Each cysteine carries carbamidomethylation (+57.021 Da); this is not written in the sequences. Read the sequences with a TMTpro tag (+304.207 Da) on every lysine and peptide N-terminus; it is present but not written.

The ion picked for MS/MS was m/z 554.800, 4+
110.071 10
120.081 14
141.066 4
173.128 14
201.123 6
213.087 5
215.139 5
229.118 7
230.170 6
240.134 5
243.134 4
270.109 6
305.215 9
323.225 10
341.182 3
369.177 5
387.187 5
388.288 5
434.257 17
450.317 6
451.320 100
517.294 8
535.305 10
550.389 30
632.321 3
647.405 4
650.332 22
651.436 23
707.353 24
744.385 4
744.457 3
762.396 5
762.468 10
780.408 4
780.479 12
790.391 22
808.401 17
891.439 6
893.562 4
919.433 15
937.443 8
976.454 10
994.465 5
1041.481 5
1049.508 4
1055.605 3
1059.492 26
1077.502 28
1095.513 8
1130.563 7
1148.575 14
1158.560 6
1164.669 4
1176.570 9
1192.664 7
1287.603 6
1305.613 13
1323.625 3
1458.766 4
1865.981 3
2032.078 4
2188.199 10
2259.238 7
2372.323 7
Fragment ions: y_1 (451.320), y_2 (550.389), b_8-H2O (1077.502), b_4 (707.353), y_3 (651.436), b_5-H2O (790.391), b_3 (650.332), b_5 (808.401), b_1 (434.257), b_6-H2O (919.433), internal TV-CO (173.128), b_10-H2O (1305.613), y_4 (780.479), y_4-H2O (762.468), b_2 (535.305), b_7-H2O (976.454), b_9-H2O (1176.570), whole tag (305.215), b_2-H2O (517.294), b_6 (937.443), b_8 (1095.513), internal VE (229.118), internal TV (201.123), internal EI-CO (215.139), b_7 (994.465), internal EGTV (387.187), y_5 (893.562), internal EI (243.134), a_5 (780.408), b_3-H2O (632.321), b_10 (1323.625)
Top candidate: ETDGTEGTVEIETVK
Confidence in the match: 0.99
Alternatives: n/a
Elemental formula: C82[13C]14H160N18[15N]4O36
Theoretical neutral mass: 2215.1717 Da
Share of listed intensity explained: 67%
Bond coverage: 13 of 14
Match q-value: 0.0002
From protein: Protein phosphatase 1E (Ppm1e, Q80Z30)
Position in protein: 183-197
Species: Rattus norvegicus
Precursor neutral mass: 2215.171 Da
Order not shown by the fragments: V9-E10

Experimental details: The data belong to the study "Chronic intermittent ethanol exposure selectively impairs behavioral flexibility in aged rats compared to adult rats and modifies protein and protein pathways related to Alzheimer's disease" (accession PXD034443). Species sampled: Rattus norvegicus. Recorded for this sample: material: hippocampus; time: young adult (8 weeks old at start); tmt mix: ethanol gavage and water gavage rats; fraction: 9. Cleavage enzyme: trypsin. Run on Q Exactive HF.